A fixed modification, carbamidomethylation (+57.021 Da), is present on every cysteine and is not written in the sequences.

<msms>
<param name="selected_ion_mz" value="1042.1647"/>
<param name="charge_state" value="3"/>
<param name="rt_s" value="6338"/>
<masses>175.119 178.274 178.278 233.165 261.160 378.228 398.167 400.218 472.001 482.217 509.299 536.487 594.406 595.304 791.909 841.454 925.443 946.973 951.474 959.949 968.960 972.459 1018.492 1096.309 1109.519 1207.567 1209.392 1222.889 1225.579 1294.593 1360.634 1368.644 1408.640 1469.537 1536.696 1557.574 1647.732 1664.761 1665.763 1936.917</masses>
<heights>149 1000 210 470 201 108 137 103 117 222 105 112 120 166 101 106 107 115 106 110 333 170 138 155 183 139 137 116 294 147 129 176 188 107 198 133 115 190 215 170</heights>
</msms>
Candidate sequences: {"FLQGTQADDLVSAIQ(+0.98)QNANHFTELFCR": 0.65, "FLQGTQADDLVSAIQQ(+0.98)NANHFTELFCR": 0.05}
Localization is not certain.
What each peak is (first sequence):
175.119,y1
482.217,y3
595.304,y4
972.459,y7
1109.519,y8
1294.593,y10
1408.640,y11
1536.696,y12
1665.763,y13
925.443,y15²⁺
1936.917,y16
968.960,y16²⁺
1018.492,y17²⁺
1225.579,y21²⁺
1368.644,y24²⁺
261.160,b2
1647.732,y13-H2O
959.949,y16-H2O²⁺
233.165,a2
400.218,internal LQGT

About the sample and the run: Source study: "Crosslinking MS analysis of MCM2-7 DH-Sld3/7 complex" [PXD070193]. Organism(s): Saccharomyces cerevisiae. Experimental condition: run type: fraction series; material: purified MCM2-7 double hexamer-Sld3/Sld7 protein complex; treatment: BS3 crosslinking; dose: 5 mM BS3; extract: tryptic peptides, size exclusion enriched crosslinked peptides; fraction: SEC fraction 10. Digested with trypsin. Instrument = Orbitrap Fusion Lumos.